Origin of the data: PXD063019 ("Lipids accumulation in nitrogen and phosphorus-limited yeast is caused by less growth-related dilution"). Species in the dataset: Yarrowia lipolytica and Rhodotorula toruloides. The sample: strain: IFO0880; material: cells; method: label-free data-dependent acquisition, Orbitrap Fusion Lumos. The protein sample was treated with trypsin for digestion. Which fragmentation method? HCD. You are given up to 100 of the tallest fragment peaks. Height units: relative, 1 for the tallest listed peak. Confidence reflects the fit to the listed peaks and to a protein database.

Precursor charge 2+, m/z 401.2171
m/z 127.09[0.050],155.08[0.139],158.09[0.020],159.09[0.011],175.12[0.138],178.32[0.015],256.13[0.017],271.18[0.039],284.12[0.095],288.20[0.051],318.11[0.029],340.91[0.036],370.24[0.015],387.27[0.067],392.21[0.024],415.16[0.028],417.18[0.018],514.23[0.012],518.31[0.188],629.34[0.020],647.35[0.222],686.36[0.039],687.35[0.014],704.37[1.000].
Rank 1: PGEMVLR
Confidence in the match: 0.99
Also possible: none
Elemental formula: C34H60N10O10S | Calculated monoisotopic mass: 800.4215 Da | Precursor error: -2.3 ppm | Cleavages seen: 6 of 6 | Residues whose order the peaks leave open: none
Ion assignments: 127.09 = a(2), 155.08 = b(2), 158.09 = y(1)-NH3, 175.12 = y(1), 256.13 = a(3), 271.18 = y(2)-NH3, 284.12 = b(3), 288.20 = y(2), 318.11 = internal GEM, 370.24 = y(3)-NH3, 387.27 = y(3), 392.21 = parent-H2O++, 415.16 = b(4), 417.18 = internal GEMV, 514.23 = b(5), 518.31 = y(4), 629.34 = y(5)-H2O, 647.35 = y(5), 686.36 = y(6)-H2O, 687.35 = y(6)-NH3, 704.37 = y(6)